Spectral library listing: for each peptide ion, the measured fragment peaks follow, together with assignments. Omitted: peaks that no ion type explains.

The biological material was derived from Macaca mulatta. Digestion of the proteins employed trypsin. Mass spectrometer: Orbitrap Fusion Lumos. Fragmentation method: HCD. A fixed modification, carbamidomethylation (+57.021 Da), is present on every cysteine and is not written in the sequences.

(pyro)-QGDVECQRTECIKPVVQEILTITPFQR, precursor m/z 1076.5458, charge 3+
- Mz: 169.133 rel: 31 label: internal PV-CO
- Mz: 197.129 rel: 31 label: internal PV
- Mz: 547.298 rel: 35 label: y4
- Mz: 648.354 rel: 34 label: y5
- Mz: 761.437 rel: 30 label: y6
- Mz: 862.483 rel: 69 label: y7
- Mz: 975.564 rel: 100 label: y8
- Mz: 1088.645 rel: 50 label: y9
- Mz: 1186.473 rel: 36 label: b10
- Mz: 1217.689 rel: 40 label: y10
- Mz: 1345.744 rel: 75 label: y11
- Mz: 1346.507 rel: 58 label: b11
- Mz: 1431.608 rel: 38 label: a12
- Mz: 1444.822 rel: 78 label: y12
- Mz: 1459.598 rel: 91 label: b12
- Mz: 1587.686 rel: 80 label: b13
- Mz: 1640.956 rel: 93 label: y14
Confidence: very strong

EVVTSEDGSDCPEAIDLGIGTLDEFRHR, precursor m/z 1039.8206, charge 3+
- Mz: 175.119 rel: 30 label: y1
- Mz: 201.124 rel: 87 label: a2
- Mz: 211.108 rel: 13 label: b2-H2O
- Mz: 229.119 rel: 89 label: b2
- Mz: 310.175 rel: 17 label: b3-H2O
- Mz: 328.186 rel: 33 label: b3
- Mz: 411.226 rel: 23 label: b4-H2O
- Mz: 429.235 rel: 14 label: b4
- Mz: 565.793 rel: 12 label: y9++
- Mz: 650.844 rel: 16 label: y11++
- Mz: 707.386 rel: 47 label: y12++
- Mz: 744.393 rel: 26 label: y5
- Mz: 856.960 rel: 16 label: y15++
- Mz: 970.004 rel: 61 label: y17++
- Mz: 1050.023 rel: 62 label: y18++
- Mz: 1050.523 rel: 100 label: y18++ 13C
- Mz: 1107.535 rel: 22 label: y19++
- Mz: 1151.049 rel: 21 label: y20++
- Mz: 1179.558 rel: 89 label: y21++
- Mz: 1237.072 rel: 49 label: y22++
- Mz: 1293.089 rel: 19 label: y23-NH3++
- Mz: 1301.595 rel: 26 label: y23++
- Mz: 1336.603 rel: 16 label: y24-NH3++
- Mz: 1345.107 rel: 54 label: y24++
- Mz: 1387.125 rel: 24 label: y25-NH3++
- Mz: 1395.647 rel: 47 label: y25++
- Mz: 1413.762 rel: 27 label: y12
- Mz: 1445.168 rel: 12 label: y26++
Confidence: very strong